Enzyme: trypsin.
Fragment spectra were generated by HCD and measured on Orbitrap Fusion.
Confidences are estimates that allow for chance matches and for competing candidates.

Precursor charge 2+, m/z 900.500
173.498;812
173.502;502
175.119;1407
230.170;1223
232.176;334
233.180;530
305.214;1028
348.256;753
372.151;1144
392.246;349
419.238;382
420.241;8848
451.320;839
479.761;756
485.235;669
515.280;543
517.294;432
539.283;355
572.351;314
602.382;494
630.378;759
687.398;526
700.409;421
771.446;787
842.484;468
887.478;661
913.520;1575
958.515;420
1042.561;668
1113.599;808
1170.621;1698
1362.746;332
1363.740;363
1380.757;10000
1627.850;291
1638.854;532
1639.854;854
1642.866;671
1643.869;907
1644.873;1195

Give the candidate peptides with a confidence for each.
#1 [+304.2071]-DPLGAEAAAGALGQVR (near certain)

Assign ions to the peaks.
175.119 is y1 | 305.214 is tag ion | 392.246 is a1 | 420.241 is b1 | 517.294 is b2 | 539.283 is int PLGAEA | 572.351 is y5 | 602.382 is a3 | 630.378 is b3 | 687.398 is b4 | 700.409 is y7 | 771.446 is y8 | 842.484 is y9 | 887.478 is b6 | 913.520 is y10 | 958.515 is b7 | 1042.561 is y11 | 1113.599 is y12 | 1170.621 is y13 | 1362.746 is y15-H2O | 1363.740 is y15-NH3 | 1380.757 is y15

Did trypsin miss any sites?
No.

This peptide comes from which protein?
Microprocessor complex subunit DGCR8 (Dgcr8, A6JSH6), residues 409 to 424 (shared; other genes: 1).

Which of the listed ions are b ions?
b1, b2, b3, b4, b6 and b7.

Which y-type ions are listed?
y1, y5, y7, y8, y9, y10, y11, y12, y13 and y15.